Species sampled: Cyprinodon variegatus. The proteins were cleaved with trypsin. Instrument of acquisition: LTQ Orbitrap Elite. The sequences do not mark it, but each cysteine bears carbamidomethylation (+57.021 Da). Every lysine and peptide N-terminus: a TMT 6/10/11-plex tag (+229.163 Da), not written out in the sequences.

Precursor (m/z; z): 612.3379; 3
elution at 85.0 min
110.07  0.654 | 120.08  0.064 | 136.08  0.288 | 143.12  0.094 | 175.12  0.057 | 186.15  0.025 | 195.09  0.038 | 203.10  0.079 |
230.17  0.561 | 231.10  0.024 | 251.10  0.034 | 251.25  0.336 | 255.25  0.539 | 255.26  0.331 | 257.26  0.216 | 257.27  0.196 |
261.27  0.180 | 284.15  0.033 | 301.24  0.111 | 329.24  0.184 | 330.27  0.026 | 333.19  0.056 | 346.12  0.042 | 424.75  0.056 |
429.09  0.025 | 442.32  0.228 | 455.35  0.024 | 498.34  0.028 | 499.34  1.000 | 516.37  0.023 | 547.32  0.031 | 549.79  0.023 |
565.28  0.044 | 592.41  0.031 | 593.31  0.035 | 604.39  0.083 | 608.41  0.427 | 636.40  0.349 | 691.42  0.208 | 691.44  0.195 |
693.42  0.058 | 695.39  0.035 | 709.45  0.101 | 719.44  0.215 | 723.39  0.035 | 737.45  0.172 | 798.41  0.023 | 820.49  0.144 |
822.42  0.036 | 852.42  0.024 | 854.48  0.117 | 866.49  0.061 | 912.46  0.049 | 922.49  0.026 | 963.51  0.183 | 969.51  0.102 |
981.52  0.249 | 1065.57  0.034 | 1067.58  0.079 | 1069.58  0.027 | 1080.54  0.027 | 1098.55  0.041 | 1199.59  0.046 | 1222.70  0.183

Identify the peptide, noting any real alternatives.
VLGHTEDYSKVE
Probability correct: 99%
Also possible: n/a

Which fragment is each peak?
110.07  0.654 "immonium H" | 120.08  0.064 "?" | 136.08  0.288 "immonium Y" | 143.12  0.094 "?" | 175.12  0.057 "?" | 186.15  0.025 "?" | 195.09  0.038 "internal-GH" | 203.10  0.079 "internal-TE-CO" |
230.17  0.561 "whole tag" | 231.10  0.024 "internal-TE" | 251.10  0.034 "internal-YS" | 251.25  0.336 "?" | 255.25  0.539 "?" | 255.26  0.331 "?" | 257.26  0.216 "?" | 257.27  0.196 "?" |
261.27  0.180 "?" | 284.15  0.033 "?" | 301.24  0.111 "a1+" | 329.24  0.184 "b1+" | 330.27  0.026 "?" | 333.19  0.056 "?" | 346.12  0.042 "internal-TED" | 424.75  0.056 "b6-H2O++" |
429.09  0.025 "?" | 442.32  0.228 "b2+" | 455.35  0.024 "?" | 498.34  0.028 "?" | 499.34  1.000 "b3+" | 516.37  0.023 "?" | 547.32  0.031 "?" | 549.79  0.023 "?" |
565.28  0.044 "?" | 592.41  0.031 "?" | 593.31  0.035 "?" | 604.39  0.083 "y3+" | 608.41  0.427 "a4+" | 636.40  0.349 "b4+" | 691.42  0.208 "y4+" | 691.44  0.195 "?" |
693.42  0.058 "?" | 695.39  0.035 "?" | 709.45  0.101 "a5+" | 719.44  0.215 "b5-H2O+" | 723.39  0.035 "internal-DYSK" | 737.45  0.172 "b5+" | 798.41  0.023 "?" | 820.49  0.144 "?" |
822.42  0.036 "?" | 852.42  0.024 "?" | 854.48  0.117 "y5+" | 866.49  0.061 "b6+" | 912.46  0.049 "?" | 922.49  0.026 "?" | 963.51  0.183 "b7-H2O+" | 969.51  0.102 "y6+" |
981.52  0.249 "b7+" | 1065.57  0.034 "?" | 1067.58  0.079 "?" | 1069.58  0.027 "?" | 1080.54  0.027 "y7-H2O+" | 1098.55  0.041 "y7+" | 1199.59  0.046 "y8+" | 1222.70  0.183 "?"

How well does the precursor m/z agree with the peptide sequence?
Computed m/z 612.3366, giving +2.2 ppm error.